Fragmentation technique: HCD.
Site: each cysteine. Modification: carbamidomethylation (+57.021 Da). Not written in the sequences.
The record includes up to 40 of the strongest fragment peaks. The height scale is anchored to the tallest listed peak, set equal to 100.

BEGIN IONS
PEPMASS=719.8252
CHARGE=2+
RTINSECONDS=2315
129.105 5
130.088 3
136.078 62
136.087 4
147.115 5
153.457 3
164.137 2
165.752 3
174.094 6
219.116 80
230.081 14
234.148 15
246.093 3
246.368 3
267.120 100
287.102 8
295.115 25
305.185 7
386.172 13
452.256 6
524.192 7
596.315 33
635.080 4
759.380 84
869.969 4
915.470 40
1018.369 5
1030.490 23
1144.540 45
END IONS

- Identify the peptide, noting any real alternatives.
  YMNDGVYGSFASK
Match probability: 0.99

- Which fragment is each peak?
  m/z 147.115: y1
m/z 234.148: y2
m/z 305.185: y3
m/z 452.256: y4
m/z 596.315: y6
m/z 759.380: y7
m/z 915.470: y9
m/z 1030.490: y10
m/z 1144.540: y11
m/z 295.115: b2
m/z 524.192: b4
m/z 129.105: y1-H2O
m/z 130.088: y1-NH3
m/z 267.120: a2
m/z 219.116: int. FA
m/z 230.081: int. ND
m/z 246.093: int. MN
m/z 287.102: int. NDG
m/z 386.172: int. NDGV
m/z 136.078: Y immonium

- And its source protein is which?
  Antizyme inhibitor 1 (AZIN1, O14977), residues 315 to 327.

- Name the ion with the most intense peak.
  m/z 267.120 is labelled a2, which refers to the first 2 residues (YM), charge 1+, minus CO.

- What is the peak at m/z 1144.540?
  The ion observed at m/z 1144.540 is y11. It represents the last 11 residues (NDGVYGSFASK), charge 1+.